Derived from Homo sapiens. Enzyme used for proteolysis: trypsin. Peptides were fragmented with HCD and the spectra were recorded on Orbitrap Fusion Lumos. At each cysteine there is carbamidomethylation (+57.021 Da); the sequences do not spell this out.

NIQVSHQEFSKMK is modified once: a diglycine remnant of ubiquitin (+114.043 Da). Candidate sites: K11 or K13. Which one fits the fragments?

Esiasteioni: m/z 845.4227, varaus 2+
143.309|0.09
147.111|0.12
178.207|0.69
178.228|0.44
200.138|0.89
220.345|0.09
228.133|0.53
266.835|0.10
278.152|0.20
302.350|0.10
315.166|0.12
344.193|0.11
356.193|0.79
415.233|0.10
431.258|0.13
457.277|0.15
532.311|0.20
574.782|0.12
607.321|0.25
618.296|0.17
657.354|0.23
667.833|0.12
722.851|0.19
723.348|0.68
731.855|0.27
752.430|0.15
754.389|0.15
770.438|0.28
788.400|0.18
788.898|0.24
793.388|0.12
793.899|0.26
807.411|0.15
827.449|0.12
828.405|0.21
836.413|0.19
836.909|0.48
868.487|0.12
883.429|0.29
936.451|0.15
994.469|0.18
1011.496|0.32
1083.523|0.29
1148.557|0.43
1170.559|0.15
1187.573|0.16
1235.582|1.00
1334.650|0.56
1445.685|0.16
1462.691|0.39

The residue carrying it is K11: NIQVSHQEFSK[+114.0429]MK. Putting the modification on K11 matches y1 at 147.111 and y2 at 278.152; putting it on K13 does not.

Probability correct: 0.99
Matched peaks: 147.111 -> y1; 200.138 -> a2; 228.133 -> b2; 278.152 -> y2; 315.166 -> internal-QVS; 356.193 -> b3; 574.782 -> y8++; 607.321 -> y4; 618.296 -> y9++; 667.833 -> y10++; 722.851 -> y11-H2O++; 723.348 -> y11-NH3++; 731.855 -> y11++; 754.389 -> y5; 788.400 -> y12++; 788.898 -> y12++ 13C; 807.411 -> b7; 836.413 -> prec-H2O++; 836.909 -> prec-NH3++; 883.429 -> y6; 936.451 -> b8; 994.469 -> y7-NH3; 1011.496 -> y7; 1083.523 -> b9; 1148.557 -> y8; 1170.559 -> b10; 1235.582 -> y9; 1334.650 -> y10; 1445.685 -> y11-NH3; 1462.691 -> y11